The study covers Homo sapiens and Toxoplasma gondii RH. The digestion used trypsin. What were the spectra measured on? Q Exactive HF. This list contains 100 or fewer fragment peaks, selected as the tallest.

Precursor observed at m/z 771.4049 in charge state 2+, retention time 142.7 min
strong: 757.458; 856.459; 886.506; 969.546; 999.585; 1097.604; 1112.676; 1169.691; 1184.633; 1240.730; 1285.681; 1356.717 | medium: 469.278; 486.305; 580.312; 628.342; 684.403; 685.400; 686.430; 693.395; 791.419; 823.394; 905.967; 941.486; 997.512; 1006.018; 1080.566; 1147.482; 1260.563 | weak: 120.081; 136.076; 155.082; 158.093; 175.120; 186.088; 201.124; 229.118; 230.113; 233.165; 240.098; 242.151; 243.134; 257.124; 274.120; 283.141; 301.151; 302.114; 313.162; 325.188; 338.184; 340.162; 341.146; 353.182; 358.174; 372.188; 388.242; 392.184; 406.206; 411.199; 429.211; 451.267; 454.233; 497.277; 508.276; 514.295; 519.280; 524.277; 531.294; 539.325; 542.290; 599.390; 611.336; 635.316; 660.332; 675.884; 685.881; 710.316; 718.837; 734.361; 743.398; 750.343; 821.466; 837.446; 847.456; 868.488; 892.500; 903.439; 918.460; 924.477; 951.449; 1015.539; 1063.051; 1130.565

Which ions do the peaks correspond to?
| m/z | ion |
|---|---|
| 175.12 | y1 |
| 338.18 | y2 |
| 451.27 | y3 |
| 580.31 | y4 |
| 693.40 | y5 |
| 856.46 | y6 |
| 969.55 | y7 |
| 1097.60 | y8 |
| 1184.63 | y9 |
| 1285.68 | y10 |
| 1356.72 | y11 |
| 186.09 | b2 |
| 257.12 | b3 |
| 358.17 | b4 |
| 1080.57 | y8-NH3 |
| 240.10 | b3-NH3 |
| 340.16 | b4-H2O |
| 341.15 | b4-NH3 |
| 158.09 | a2 |
| 519.28 | internal LYIE |
| 136.08 | imm. Y |

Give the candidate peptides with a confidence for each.
NAATSQLYIELYR
P(correct): 99%
Probably co-isolated: ATQAGILEASIPITR, 2+, precursor 770.94. Ions: b3 301.15, b4 372.19, b5 429.21, y4 486.31, y5 599.39, y7 757.46, y8 886.51, y9 999.59, y10 1112.68, y11 1169.69, y12 1240.73